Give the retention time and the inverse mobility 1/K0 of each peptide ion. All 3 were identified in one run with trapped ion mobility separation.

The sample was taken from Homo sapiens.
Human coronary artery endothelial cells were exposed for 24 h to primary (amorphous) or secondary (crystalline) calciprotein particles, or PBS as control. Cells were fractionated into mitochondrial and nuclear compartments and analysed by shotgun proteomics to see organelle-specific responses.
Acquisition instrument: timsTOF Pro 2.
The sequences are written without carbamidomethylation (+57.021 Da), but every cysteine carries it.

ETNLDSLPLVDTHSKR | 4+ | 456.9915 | 24.3 min | 0.758
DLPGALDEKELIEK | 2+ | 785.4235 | 31.4 min | 1.067
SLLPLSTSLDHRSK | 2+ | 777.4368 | 51.4 min | 1.051